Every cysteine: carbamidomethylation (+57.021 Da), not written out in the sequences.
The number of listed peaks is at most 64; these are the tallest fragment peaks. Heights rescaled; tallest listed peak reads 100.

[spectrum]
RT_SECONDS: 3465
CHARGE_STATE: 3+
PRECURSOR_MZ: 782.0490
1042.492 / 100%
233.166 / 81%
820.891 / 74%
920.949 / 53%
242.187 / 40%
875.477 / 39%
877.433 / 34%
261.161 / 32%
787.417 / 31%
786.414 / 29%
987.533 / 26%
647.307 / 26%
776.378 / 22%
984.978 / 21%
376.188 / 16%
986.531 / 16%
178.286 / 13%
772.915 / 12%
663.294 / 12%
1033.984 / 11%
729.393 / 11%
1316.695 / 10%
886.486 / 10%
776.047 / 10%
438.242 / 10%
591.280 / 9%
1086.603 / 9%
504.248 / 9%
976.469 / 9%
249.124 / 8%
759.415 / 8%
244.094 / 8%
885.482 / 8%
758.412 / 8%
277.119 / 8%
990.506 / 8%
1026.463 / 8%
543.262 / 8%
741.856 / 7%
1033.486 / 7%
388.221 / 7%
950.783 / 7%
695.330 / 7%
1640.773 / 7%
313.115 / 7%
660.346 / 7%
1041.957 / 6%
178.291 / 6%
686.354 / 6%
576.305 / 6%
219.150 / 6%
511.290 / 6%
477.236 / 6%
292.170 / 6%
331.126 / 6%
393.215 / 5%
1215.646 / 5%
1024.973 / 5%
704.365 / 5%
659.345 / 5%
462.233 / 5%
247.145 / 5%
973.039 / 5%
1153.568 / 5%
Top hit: FIDQSISANTNYDPSRFPSGK
Confidence: 0.99
PTMs: none; Error: +5.1 ppm; Intensity explained: 61%; Cleavages seen: 11 of 20; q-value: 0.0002; Neutral mass: 2343.125 Da; Order not shown by the fragments: F1-I2, S7-A8, T10-N11, P14-F17, P18-K21
Marked peaks: {"y19++": 1042.492, "a2": 233.166, "y15++": 820.891, "y17++": 920.949, "y8": 875.477, "y16++": 877.433, "b2": 261.161, "p-NH3+++": 776.378, "y18++": 984.978, "b3": 376.188, "y19-NH3++": 1033.984, "p-H2O+++": 776.047, "y8++": 438.242, "b5": 591.280, "b4": 504.248, "b9": 976.469, "int(DQ)": 244.094, "y9": 990.506, "y13++": 741.856, "y19-H2O++": 1033.486, "y4": 388.221, "y19+++": 695.330, "y15": 1640.773, "int(DQS-H2O)": 313.115, "b6-H2O": 686.354, "int(DQS)": 331.126, "b6": 704.365, "y10": 1153.568}

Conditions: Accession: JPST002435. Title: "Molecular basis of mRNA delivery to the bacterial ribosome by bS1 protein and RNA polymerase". The biological source of the sample is Escherichia coli. The sample: fraction: peptide SEC fraction 9. Protein cleavage by trypsin. Tandem mass spectra were obtained on Orbitrap Fusion Lumos by means of HCD fragmentation.